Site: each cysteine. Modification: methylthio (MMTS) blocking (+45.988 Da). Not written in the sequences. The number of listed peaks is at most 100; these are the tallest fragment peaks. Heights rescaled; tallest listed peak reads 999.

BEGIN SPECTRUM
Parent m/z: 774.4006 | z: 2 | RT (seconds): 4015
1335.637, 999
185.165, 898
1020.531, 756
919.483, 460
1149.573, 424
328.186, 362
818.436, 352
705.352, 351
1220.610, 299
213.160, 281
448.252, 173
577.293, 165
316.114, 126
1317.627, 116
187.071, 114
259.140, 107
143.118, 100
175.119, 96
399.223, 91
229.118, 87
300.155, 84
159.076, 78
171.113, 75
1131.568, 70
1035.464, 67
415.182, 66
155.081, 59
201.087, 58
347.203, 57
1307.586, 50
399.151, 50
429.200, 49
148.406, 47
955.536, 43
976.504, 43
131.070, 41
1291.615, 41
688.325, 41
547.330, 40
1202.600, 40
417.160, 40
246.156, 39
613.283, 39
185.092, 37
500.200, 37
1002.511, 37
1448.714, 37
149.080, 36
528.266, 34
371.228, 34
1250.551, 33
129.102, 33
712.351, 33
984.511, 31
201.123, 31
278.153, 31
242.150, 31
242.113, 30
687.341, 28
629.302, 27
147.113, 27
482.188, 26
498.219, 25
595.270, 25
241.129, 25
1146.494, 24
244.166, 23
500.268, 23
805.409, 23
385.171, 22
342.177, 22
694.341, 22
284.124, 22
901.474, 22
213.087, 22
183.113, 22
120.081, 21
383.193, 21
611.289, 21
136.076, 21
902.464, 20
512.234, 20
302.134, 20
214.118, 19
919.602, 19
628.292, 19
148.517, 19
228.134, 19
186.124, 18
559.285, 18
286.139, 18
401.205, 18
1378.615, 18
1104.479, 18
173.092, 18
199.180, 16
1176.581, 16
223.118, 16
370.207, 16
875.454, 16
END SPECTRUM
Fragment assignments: 1335.637 -> y12, 185.165 -> a2, 1020.531 -> y9, 919.483 -> y8, 1149.573 -> y10, 328.186 -> b3, 818.436 -> y7, 705.352 -> y6, 1220.610 -> y11, 213.160 -> b2, 448.252 -> y4, 577.293 -> y5, 316.114 -> int DAE, 1317.627 -> y12-H2O, 187.071 -> int DA, 175.119 -> y1, 399.223 -> b4, 229.118 -> int ID, 300.155 -> int IDA, 159.076 -> int DA-CO, 1131.568 -> y10-H2O, 155.081 -> int TA-H2O, 201.087 -> int AE, 347.203 -> y3, 429.200 -> int IDAE, 688.325 -> y6-NH3, 1202.600 -> y11-H2O, 417.160 -> int DAET, 246.156 -> y2, 1002.511 -> y9-H2O, 1448.714 -> y13, 528.266 -> b5, 371.228 -> a4, 712.351 -> b7-H2O, 201.123 -> int ID-CO, 687.341 -> y6-H2O, 500.268 -> a5, 284.124 -> int AET-H2O, 901.474 -> y8-H2O, 902.464 -> y8-NH3, 302.134 -> int AET, 559.285 -> y5-H2O, 401.205 -> y7-NH3++, 173.092 -> int TA
Putative peptide: VIDAETTLQETTAR 0.99
Elemental formula: C64H110N18O26; Matched intensity: 80%; Cleavages seen: 13 of 13; Precursor neutral mass: 1546.787 Da; Order not shown by the fragments: none
Likely co-fragmented peptide: GLAGSQDDEEVGLMK, 2+, precursor 774.86. Ions: 147.113 -> y1, 171.113 -> b2, 242.150 -> b3, 278.153 -> y2, 547.330 -> y5, 805.409 -> y7, 1035.464 -> y9, 1250.551 -> y11, 1378.615 -> y13

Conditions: Sample organism: Marchantia polymorpha. Proteins were cut into peptides with trypsin. The instrument in this experiment was Orbitrap Exploris 480; ions were fragmented by HCD.